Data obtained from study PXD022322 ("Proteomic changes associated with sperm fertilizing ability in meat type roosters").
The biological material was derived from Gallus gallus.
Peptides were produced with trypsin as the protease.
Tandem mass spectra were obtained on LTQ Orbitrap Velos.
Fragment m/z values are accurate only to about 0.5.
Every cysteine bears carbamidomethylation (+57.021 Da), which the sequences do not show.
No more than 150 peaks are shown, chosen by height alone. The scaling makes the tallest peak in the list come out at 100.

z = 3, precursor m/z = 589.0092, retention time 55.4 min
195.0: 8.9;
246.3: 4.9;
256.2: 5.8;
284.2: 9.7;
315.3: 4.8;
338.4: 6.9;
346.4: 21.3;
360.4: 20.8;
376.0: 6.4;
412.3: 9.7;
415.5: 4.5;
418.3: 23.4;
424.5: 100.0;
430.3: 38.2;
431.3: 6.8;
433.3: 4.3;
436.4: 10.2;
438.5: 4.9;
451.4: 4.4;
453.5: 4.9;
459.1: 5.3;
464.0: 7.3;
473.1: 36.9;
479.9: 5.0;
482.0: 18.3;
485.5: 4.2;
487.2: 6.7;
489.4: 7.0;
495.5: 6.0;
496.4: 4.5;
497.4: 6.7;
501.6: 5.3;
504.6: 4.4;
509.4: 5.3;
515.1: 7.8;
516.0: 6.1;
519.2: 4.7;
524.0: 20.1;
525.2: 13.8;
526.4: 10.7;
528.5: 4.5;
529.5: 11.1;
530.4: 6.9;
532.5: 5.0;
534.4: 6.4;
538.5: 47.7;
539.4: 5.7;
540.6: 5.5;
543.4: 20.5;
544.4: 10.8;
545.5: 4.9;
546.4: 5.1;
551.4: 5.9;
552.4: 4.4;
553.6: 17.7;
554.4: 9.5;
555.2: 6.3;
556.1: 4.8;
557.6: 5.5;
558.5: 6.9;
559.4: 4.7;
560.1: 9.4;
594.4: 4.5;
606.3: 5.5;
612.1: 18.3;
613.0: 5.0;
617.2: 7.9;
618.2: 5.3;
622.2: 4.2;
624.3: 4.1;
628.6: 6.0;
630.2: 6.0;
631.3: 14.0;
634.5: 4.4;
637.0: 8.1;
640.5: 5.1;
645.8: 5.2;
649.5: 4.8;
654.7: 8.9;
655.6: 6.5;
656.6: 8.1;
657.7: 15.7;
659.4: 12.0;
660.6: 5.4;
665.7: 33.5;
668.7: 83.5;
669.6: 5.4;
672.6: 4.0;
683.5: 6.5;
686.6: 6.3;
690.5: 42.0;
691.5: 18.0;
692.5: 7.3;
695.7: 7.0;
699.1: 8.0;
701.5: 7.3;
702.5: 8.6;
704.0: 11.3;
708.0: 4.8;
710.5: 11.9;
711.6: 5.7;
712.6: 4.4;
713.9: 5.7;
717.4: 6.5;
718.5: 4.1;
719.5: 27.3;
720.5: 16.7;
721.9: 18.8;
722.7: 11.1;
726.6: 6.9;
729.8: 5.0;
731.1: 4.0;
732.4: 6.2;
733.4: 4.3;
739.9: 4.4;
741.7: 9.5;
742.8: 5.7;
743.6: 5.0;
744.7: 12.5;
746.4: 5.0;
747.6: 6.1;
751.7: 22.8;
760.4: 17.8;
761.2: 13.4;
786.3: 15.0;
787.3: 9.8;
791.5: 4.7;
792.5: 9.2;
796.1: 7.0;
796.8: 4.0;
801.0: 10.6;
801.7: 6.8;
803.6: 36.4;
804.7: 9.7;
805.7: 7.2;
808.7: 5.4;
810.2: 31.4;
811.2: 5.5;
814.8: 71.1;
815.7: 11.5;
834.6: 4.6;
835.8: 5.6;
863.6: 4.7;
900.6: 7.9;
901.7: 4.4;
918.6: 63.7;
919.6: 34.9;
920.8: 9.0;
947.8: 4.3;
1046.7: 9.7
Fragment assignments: 246.3 = y2, 430.3 = y4, 543.4 = y5, 690.5 = y6, 803.6 = y7, 918.6 = y8, 1046.7 = y9, 524.0 = y9^2, 665.7 = y11^2, 721.9 = y12^2, 786.3 = y13^2, 814.8 = y14^2, 436.4 = b4, 719.5 = b6, 360.4 = b6^2, 424.5 = b7^2, 538.5 = b9^2, 612.1 = b10^2, 668.7 = b11^2, 760.4 = b13^2, 810.2 = b14^2, 412.3 = y4-H2O, 418.3 = b4-H2O, 701.5 = b6-H2O, 473.1 = b8-H2O^2, 529.5 = b9-H2O^2, 659.4 = b11-H2O^2, 482.0 = b8^2 or y12^3, 431.3 = y4 M+1, 691.5 = y6 M+1, 720.5 = b6 M+1, 804.7 = y7 M+1, 919.6 = y8 M+1
Top hit: HGKLPWKDLFLPSVK (very strong)
Monoisotopic mass: 1764.0087 Da | Bond coverage: 12 of 14 | Precursor neutral mass: 1764.006 Da | Residues the ladder does not order: P5-W6, P12-S13